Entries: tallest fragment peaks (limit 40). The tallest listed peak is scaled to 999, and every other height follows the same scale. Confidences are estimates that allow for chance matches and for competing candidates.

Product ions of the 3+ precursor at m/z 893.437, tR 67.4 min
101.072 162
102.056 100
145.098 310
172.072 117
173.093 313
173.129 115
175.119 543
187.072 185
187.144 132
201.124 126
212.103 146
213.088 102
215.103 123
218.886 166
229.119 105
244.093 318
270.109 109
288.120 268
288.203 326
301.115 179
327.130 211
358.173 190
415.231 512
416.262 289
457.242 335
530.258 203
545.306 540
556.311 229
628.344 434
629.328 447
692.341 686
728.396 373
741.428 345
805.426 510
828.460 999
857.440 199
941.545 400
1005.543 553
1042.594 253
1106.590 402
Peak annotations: 175.119: y(1) +R, 288.203: y(2) +L, 416.262: y(3) +Q, 545.306: y(4) +E, 692.341: y(5) +M(+15.99), 805.426: y(6) +L, 1005.543: y(8) +LS, 1106.590: y(9) +T, 173.093: b(2) +TA, 415.231: b(3) +K(+114.04), 530.258: b(4) +D, 629.328: b(5) +V, 728.396: b(6) +V, 857.440: b(7) +E, 628.344: y(5)-CH4SO, 741.428: y(6)-CH4SO, 828.460: y(7)-CH4SO, 941.545: y(8)-CH4SO, 1042.594: y(9)-CH4SO, 145.098: a(2), 172.072: NG internal, 173.129: LS-CO internal, 187.072: GE internal, 201.124: LS internal, 215.103: DV internal, 229.119: VE internal, 244.093: EN internal, 270.109: GET-H2O internal, 288.120: GET internal, 301.115: ENG internal, 358.173: K(+114.04)D internal, 457.242: K(+114.04)DV internal, 556.311: K(+114.04)DVV internal, 101.072: immonium Q, 102.056: immonium E
ID: TAK(+114.04)DVVENGETADQTLSLM(+15.99)EQLR
Certainty: 99%
Other contenders: none close
PTMs: a diglycine remnant of ubiquitin on K3 and oxidation on M19
Molecular formula: C109H184N32O44S
Calculated mass: 2677.2865 Da
Share of listed intensity explained: 94%
Bonds covered: 14 of 22
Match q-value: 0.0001
From protein: Glutamine--tRNA ligase (QARS1, P47897)
Protein positions: 203-225

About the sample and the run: This sample is of Homo sapiens origin. Experimental condition: strain: U2OS; material: cells; treatment: MG132 (proteasome inhibitor); dose: 10 µM; time: 4 h; medium: DMEM with 10% fetal bovine serum; extract: diGly (K-ε-GG) antibody enrichment; fraction: pool P2. Digestion of the proteins employed trypsin. The instrument was Q Exactive, and the fragmentation method was HCD.